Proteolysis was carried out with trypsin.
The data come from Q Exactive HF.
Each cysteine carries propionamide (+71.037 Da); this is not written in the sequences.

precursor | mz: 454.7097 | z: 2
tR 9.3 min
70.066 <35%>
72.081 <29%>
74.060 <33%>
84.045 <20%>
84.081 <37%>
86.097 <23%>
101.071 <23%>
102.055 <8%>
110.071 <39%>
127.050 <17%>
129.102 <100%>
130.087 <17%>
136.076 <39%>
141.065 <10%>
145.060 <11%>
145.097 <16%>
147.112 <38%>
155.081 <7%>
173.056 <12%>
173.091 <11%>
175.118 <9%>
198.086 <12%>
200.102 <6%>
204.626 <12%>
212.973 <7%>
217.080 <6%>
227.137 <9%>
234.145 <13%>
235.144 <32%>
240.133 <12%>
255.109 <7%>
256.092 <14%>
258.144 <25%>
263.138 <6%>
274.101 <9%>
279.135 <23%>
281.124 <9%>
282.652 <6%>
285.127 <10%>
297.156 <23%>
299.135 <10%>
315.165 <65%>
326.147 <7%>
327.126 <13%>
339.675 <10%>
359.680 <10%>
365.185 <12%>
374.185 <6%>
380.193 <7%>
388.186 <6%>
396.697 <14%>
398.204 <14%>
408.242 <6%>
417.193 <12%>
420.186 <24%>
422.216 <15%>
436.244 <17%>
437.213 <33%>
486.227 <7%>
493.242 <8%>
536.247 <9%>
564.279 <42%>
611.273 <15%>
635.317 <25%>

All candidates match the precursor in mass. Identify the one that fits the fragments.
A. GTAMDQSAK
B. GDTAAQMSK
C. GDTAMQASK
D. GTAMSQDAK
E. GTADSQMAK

B
The matched b and y ions number 1 for A, 8 for B, 6 for C, 1 for D and 2 for E.

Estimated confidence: secure
Matched peaks: [(74.06, "imm(T)"), (84.05, "imm(Q-NH3)"), (84.08, "imm(K-NH3)"), (101.07, "imm(Q)"), (129.10, "y1-H2O"), (130.09, "y1-NH3"), (145.06, "a2"), (147.11, "y1"), (173.06, "b2"), (234.15, "y2"), (256.09, "b3-H2O"), (274.10, "b3"), (327.13, "b4-H2O"), (359.68, "y7-H2O++"), (365.19, "y3"), (417.19, "y8-H2O++"), (493.24, "y4"), (564.28, "y5"), (635.32, "y6")]